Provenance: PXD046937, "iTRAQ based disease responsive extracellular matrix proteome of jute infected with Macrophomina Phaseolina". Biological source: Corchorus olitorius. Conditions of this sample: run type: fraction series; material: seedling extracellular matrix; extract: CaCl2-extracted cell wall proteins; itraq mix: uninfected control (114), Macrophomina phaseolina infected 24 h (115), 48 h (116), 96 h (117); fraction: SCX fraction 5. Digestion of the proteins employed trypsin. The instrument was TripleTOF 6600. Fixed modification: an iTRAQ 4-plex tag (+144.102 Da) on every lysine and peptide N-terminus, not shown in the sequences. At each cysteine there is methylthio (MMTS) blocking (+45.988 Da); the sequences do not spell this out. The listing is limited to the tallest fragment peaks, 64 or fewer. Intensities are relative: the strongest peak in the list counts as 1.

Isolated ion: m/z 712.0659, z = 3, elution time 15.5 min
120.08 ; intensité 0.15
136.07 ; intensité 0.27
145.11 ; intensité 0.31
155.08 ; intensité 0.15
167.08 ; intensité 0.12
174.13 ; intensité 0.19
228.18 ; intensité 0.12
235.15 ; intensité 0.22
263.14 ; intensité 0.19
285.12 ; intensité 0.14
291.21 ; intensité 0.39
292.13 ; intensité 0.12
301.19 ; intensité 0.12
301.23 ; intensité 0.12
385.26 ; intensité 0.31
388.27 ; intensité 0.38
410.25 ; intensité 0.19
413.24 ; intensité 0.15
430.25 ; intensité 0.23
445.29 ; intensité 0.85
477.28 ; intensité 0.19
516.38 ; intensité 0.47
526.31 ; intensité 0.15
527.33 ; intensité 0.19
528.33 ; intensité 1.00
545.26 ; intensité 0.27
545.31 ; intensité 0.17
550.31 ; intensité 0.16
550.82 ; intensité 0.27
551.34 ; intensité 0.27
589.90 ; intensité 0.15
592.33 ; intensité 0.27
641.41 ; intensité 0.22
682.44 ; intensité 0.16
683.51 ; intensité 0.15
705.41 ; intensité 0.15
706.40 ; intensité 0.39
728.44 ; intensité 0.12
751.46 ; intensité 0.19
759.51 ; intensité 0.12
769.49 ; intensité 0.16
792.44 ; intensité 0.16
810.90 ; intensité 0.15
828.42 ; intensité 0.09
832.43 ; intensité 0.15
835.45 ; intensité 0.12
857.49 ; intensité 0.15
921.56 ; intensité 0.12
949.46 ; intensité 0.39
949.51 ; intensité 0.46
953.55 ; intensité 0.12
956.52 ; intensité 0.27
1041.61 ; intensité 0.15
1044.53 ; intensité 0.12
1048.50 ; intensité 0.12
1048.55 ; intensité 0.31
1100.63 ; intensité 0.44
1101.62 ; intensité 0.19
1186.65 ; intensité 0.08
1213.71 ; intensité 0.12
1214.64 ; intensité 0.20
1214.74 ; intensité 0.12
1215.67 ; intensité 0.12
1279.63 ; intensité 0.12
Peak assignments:
- y1, 291.21
- y2, 388.27
- y3, 445.29
- y4, 592.33
- y5, 705.41
- y6, 792.44
- b2, 516.38
- b8, 1100.63
- b8 2+, 550.82
- b9, 1213.71
- y4-CH4SO, 528.33
- y5-CH4SO, 641.41
- y6-CH4SO, 728.44
- y7-CH4SO, 857.49
- y10-CH4SO, 1186.65
- b4-H2O, 682.44
- b5-H2O, 769.49
- b7-H2O, 953.55
- b7-H2O 2+, 477.28
- precursor-NH3 3+, 706.40
- whole tag, 145.11
Ranked matches:
- VKPSSPSELESLM[Oxidation]GPK: 99%
Calculated mass: 2133.1717 Da | Error: +2.0 ppm | Bond coverage: 9 of 15 | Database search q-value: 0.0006 | Source protein: Glycine cleavage system H protein (COLO4_17077, A0A1R3JEA1) | Position in protein: 137-152 | Species: Corchorus olitorius | Stretches of unproven order: V1-K2, P3-E8